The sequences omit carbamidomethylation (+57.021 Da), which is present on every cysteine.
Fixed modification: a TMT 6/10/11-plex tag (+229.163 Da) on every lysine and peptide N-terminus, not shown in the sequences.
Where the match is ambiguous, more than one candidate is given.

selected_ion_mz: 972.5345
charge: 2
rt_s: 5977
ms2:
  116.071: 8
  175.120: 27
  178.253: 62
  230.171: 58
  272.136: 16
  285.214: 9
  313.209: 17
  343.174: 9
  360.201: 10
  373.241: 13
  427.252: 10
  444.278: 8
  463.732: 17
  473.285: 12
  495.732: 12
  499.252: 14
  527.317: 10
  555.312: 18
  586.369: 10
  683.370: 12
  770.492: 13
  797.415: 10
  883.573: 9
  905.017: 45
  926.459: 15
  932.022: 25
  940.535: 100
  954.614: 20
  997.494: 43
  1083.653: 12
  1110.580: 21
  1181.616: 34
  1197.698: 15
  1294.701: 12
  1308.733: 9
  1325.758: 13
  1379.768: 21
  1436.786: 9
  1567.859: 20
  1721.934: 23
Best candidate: M(ox)NQQNEAIAILLANR [99%]
Chemical formula: C79[13C]4H143N24[15N]O26S
Precursor mass error: +4.3 ppm
Bond coverage: 11 of 14
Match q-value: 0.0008
Organism: Desulfitobacterium hafniense
Peak labels:
940.535  p-CH4SO(2+)
230.171  intact tag
997.494  b7-CH4SO
1181.616  b9-CH4SO
175.120  y1
1110.580  b8-CH4SO
1567.859  y14
954.614  y9
555.312  b3-CH4SO
272.136  y2-NH3
1197.698  y11
926.459  b6-CH4SO
1325.758  y12
770.492  y7
1294.701  b10-CH4SO
473.285  y4
1083.653  y10
683.370  b4-CH4SO
586.369  y5
797.415  b5-CH4SO
427.252  b2-CH4SO
360.201  y3
883.573  y8
1308.733  y12-NH3
343.174  y3-NH3
1436.786  y13-NH3

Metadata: The sample originates from Desulfitobacterium hafniense DCB-2. Experimental condition: strain: DCB-2; material: cells; extract: OFF-Gel peptide fraction; fraction: 06. Proteins were proteolysed with trypsin. For these measurements the instrument was Orbitrap Fusion Lumos and fragmentation was done by HCD.